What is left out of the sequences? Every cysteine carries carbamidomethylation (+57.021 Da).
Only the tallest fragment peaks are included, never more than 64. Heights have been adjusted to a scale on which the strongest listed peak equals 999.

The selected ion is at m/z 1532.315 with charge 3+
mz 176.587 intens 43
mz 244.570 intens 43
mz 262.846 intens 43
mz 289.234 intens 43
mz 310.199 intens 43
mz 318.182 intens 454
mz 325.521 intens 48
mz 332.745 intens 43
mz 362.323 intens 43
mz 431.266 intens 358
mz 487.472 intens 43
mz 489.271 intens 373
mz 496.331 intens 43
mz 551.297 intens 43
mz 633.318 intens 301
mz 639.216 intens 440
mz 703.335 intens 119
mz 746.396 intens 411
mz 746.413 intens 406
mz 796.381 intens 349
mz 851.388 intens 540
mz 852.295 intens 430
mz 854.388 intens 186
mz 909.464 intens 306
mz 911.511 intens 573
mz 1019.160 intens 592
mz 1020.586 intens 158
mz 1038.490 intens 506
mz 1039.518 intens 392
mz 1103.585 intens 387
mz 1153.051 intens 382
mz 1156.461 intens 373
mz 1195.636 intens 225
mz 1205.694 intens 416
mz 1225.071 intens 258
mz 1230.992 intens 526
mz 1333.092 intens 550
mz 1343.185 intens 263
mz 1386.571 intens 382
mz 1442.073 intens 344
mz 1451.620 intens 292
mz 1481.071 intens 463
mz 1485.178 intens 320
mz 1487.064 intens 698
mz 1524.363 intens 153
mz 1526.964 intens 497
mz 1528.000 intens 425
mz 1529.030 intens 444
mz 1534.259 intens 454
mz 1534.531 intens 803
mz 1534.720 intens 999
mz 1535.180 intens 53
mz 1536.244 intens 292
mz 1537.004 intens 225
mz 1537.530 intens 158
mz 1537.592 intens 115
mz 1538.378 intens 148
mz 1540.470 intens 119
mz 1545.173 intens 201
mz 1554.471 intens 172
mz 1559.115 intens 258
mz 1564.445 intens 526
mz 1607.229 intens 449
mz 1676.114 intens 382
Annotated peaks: 489.27 = y4; 851.39 = y7; 1559.12 = y26^2+; 318.18 = b3; 431.27 = b4; 633.32 = b6; 746.41 = b7; 909.46 = b8; 1442.07 = y24-NH3^2+
Top candidate: FVAISDLYEPIDDGCESQVFCSCSYDATTHFETTCNDIK
Confidence in the match: 0.60
Observed mass: 4593.923 Da

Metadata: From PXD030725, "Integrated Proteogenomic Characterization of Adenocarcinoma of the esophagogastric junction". This one is from Homo sapiens. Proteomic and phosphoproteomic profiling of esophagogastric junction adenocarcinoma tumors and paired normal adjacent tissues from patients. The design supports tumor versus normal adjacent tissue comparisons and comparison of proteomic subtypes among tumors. The sample: material: esophagogastric junction tissue. Peptides were generated by digestion with trypsin. For these measurements the instrument was autoflex.